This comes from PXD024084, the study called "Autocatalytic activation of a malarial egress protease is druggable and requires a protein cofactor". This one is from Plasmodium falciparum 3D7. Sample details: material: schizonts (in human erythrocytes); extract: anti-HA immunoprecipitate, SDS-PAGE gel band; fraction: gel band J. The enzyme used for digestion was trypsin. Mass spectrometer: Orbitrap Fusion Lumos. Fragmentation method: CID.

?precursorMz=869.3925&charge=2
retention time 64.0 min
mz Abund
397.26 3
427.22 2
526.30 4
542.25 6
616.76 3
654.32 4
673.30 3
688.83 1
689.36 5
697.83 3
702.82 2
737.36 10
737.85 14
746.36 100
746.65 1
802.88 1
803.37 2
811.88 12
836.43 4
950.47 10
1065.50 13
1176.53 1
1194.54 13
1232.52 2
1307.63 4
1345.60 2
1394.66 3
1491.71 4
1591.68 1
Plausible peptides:
  DMPSLEDNFYEHLK | near certain
Molecular formula: C77H112N18O26S | Mass error: -0.7 ppm | Share of listed intensity explained: 95% | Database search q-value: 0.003 | Order taken from the database: H12-L13
Ion assignments: y3 (397.26), internal PSLE (427.22), y4 (526.30), internal PSLED (542.25), y10²⁺ (654.32), y11-H2O²⁺ (688.83), y5 (689.36), y11²⁺ (697.83), y12-H2O²⁺ (737.36), y12-NH3²⁺ (737.85), y12²⁺ (746.36), y13-H2O²⁺ (802.88), y13-NH3²⁺ (803.37), y13²⁺ (811.88), y6 (836.43), y7 (950.47), y8 (1065.50), y9-H2O (1176.53), y9 (1194.54), y10 (1307.63), y11 (1394.66), y12 (1491.71), b13 (1591.68)